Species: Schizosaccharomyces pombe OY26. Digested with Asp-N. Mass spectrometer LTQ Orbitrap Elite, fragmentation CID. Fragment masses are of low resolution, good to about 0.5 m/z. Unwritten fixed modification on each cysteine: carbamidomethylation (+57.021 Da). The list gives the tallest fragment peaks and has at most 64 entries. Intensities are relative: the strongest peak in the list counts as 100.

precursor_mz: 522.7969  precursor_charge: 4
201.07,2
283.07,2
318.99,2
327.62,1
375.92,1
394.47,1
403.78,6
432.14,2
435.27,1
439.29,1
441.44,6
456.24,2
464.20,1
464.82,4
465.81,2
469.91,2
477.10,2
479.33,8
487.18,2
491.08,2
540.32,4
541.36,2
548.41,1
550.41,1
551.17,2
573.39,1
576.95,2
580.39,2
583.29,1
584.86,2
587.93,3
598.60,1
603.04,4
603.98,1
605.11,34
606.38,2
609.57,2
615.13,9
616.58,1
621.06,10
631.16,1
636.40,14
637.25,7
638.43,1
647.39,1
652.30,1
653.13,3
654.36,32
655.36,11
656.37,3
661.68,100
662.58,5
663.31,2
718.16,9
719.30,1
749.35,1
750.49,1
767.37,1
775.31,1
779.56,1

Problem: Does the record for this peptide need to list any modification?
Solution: No, nothing to report.

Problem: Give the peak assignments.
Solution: {"283.07": "y2+", "654.36": "y5+", "621.06": "y16+++", "605.11": "b11++", "661.68": "b12++", "718.16": "b13++", "479.33": "b13+++", "587.93": "y10-H2O++", "615.13": "y16-H2O+++ or y16-NH3+++", "636.40": "y5-H2O+ or b17+++", "655.36": "y5+ M+1"}

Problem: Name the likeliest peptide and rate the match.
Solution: {"DLNLRAGRLAQLLNTRTY": 0.99}

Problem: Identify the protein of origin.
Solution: Uncharacterized helicase C694.02 (SPAC694.02, Q9P7T8), residues 585 to 602.

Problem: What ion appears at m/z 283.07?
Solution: m/z 283.07 is identified as y2+, representing the last 2 residues (TY), charge 1+.

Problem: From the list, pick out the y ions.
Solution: y2, y5 and y16.